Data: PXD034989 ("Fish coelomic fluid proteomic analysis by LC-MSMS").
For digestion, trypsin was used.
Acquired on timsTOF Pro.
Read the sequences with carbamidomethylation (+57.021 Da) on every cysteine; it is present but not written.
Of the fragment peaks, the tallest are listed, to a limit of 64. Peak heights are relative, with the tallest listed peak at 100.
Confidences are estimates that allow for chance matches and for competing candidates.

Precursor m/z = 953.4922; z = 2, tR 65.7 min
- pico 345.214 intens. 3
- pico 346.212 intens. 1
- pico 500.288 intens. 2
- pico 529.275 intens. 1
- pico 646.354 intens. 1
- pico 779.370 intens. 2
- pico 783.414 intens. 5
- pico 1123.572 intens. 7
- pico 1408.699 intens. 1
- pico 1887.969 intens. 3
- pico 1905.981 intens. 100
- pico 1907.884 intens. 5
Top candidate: TNIAVFHPTFGVNYPTK, 0.60; else something unlisted, 0.40
Measured neutral mass: 1904.970 Da
Fragment matches: 345.214 = y3, 1123.572 = y10, 646.354 = b6, 783.414 = b7, 1905.981 = precursor